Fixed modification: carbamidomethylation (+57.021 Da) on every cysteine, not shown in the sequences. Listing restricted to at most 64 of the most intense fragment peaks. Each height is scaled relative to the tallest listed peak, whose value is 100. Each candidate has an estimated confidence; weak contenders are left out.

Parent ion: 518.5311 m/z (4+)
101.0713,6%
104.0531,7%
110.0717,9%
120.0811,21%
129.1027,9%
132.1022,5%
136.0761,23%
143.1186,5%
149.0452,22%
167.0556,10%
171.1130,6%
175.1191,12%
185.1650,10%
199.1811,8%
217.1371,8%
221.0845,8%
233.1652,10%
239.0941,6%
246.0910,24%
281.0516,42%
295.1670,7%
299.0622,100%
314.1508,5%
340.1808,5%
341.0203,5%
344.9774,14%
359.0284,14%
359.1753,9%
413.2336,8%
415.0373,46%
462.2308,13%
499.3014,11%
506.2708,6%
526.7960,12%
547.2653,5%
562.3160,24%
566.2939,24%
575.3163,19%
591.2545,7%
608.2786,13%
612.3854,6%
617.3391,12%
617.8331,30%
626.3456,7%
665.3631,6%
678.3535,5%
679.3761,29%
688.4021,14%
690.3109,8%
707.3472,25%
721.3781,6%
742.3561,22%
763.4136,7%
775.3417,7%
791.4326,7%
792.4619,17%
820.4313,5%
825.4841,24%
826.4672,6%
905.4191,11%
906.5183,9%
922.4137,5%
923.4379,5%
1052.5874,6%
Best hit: QVHDQVLQAGGLHIIGTER
Probability: 99%
Precursor mass error: -0.8 ppm
Intensity explained: 25%
Backbone bonds with an ion: 10 of 18
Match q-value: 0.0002
Organism: Vibrio cholerae
Identified fragments:
101.0713  a1
110.0717  immonium H
175.1191  y1
413.2336  y7^2
462.2308  y4
526.7960  y10^2
562.3160  y11^2
575.3163  y5
591.2545  b5-NH3
608.2786  b5
617.3391  y12-H2O^2
617.8331  y12-NH3^2
626.3456  y12^2
688.4021  y6
707.3472  b6
820.4313  b7
1052.5874  y10
Probable co-eluting peptide: MNILGYAQK/2 at m/z 519.28, with b2 246.0910, b3 359.1753, y5 566.2939, y6 679.3761, y7 792.4619

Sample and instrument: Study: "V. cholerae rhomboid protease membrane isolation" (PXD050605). Derived from Vibrio cholerae O1 biovar El Tor str. N16961. Experimental condition: strain: N16961; material: membrane fraction; fraction: gel band 10. Peptides were produced with trypsin as the protease. The measurements were made on Orbitrap Fusion Lumos.